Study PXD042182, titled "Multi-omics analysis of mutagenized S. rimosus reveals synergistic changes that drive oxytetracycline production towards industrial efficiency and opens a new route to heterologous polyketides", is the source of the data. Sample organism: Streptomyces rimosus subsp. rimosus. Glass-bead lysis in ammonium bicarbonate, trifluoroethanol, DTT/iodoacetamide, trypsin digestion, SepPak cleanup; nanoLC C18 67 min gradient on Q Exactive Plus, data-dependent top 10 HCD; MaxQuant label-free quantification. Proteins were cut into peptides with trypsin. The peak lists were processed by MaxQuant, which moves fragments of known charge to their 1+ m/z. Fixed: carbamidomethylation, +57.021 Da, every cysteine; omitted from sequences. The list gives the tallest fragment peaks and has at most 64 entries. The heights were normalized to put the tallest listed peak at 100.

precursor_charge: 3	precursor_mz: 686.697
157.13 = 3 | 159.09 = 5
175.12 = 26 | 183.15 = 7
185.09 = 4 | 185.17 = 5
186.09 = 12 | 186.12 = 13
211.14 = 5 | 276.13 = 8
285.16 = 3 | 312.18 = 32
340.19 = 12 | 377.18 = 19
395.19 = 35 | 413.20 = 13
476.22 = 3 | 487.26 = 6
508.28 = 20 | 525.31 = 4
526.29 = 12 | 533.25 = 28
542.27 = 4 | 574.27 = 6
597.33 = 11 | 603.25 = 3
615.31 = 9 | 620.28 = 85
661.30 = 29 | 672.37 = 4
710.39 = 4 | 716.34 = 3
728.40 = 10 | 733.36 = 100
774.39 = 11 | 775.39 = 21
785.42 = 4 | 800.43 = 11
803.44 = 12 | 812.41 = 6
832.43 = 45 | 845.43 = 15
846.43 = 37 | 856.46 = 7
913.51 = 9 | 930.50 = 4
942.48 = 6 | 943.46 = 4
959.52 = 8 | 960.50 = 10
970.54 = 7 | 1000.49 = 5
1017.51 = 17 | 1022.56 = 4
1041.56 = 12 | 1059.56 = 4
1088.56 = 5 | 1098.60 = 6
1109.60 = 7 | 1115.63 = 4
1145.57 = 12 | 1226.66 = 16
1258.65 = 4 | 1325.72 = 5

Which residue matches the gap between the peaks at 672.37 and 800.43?
Gap: 128.06 | Match: glutamine (Q) | Residue mass: 128.06

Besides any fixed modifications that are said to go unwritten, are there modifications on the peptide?
No modifications to list.

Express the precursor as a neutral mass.
2057.069 Da, where the mass equals 3 times (m/z − 1.00728).

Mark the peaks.
Imm-W	159.09
y1	175.12
int PL-CO	183.15
int GQ	186.09
b2	186.12
int PL	211.14
int FQ	276.13
int GQV	285.16
int PLE	340.19
y3	476.22
int PLEF	487.26
b5-NH3	508.28
b5	525.31
y4	533.25
y5-NH3	603.25
int PLEFQ	615.31
y5	620.28
b6	672.37
y6-NH3	716.34
int PLEFQL	728.40
y6	733.36
b7	800.43
y7	832.43
b8	913.51
b18^2+	942.48
y8-NH3	943.46
y8	960.50
b9	970.54
y9-NH3	1000.49
y9	1017.51
y10	1088.56
b11	1098.60
y11	1145.57
b12	1226.66
y12	1258.65
b13	1325.72

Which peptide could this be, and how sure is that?
GKPLEFQLGAGQVISGWDR
ID confidence: near certain, 99%